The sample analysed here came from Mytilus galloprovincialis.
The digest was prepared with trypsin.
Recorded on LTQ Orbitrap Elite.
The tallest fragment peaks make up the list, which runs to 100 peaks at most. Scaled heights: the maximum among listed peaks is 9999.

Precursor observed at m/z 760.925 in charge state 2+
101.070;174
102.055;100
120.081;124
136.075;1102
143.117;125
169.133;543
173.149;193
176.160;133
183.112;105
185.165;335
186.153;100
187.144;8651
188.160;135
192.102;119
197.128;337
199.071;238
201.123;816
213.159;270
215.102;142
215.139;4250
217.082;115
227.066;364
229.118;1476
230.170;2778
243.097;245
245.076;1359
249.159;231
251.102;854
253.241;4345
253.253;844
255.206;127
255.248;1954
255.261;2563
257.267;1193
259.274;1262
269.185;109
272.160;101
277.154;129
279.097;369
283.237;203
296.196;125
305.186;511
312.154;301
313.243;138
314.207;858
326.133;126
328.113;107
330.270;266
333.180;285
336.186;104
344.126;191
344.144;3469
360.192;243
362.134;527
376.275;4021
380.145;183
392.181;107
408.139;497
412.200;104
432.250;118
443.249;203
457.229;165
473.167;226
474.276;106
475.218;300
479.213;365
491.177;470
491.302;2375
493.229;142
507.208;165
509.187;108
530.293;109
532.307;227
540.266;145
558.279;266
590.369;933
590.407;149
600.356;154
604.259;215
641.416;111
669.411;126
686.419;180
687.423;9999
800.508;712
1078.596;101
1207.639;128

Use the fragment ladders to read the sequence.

Precursor (2+) at m/z 760.925: neutral mass 1519.835 Da.

y-ion series, C-terminus onward, starting at 19.018 (water plus a proton):
y1 376.275: +357.257 = K(+229.16)
y2 491.302: +115.027 = D
y3 590.369: +99.067 = V
y4 687.423: +97.054 = P
y5 800.508: +113.085 = L/I
y7 1078.596: +278.088 = a gap, perhaps D + Y, or M + M(+15.99)
y8 1207.639: +129.043 = E
Last y -> MH+ (whole peptide): 313.20 = unidentified residues

b-ion series, N-terminus onward, starting at 1.007 (a proton):
b2 215.139: +214.132 = a gap, perhaps L/I + T
b3 314.207: +99.068 = V
b4 443.249: +129.042 = E
b5 558.279: +115.030 = D

Between the cleavages of b 558.279 and y 800.508, by the precursor mass: 163.06 = Y

These steps get as far as <214.132>VEDYLPVDK[TMT6plex], leaving the gaps open. Leu and Ile weigh the same, so both are written L.

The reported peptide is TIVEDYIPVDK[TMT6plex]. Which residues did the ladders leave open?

214.132 Da is TI, whose residues add up to 214.132.
Peptide mass: 1519.834 Da (calculated).

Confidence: high, 99%
Explained peaks: 102.055: imm E, 136.075: imm Y, 185.165: IV-CO internal, 187.144: a2+, 197.128: b2-H2O+, 201.123: VE-CO internal, 213.159: IV internal, 215.102: VD internal, 215.139: b2+, 217.082: ED-CO internal, 227.066: ED-H2O internal, 229.118: VE internal, 230.170: whole tag, 245.076: ED internal, 249.159: YI-CO internal, 251.102: DY-CO internal, 277.154: YI internal, 279.097: DY internal, 296.196: b3-H2O+, 312.154: PVD internal, 314.207: b3+, 326.133: VED-H2O internal, 344.144: VED internal, 376.275: y1+, 392.181: DYI internal, 408.139: EDY internal, 443.249: b4+, 457.229: IVED internal, 474.276: y2-NH3+, 491.302: y2+, 507.208: VEDY internal, 540.266: b5-H2O+, 558.279: b5+, 590.369: y3+, 669.411: y4-H2O+, 687.423: y4+, 800.508: y5+, 1078.596: y7+, 1207.639: y8+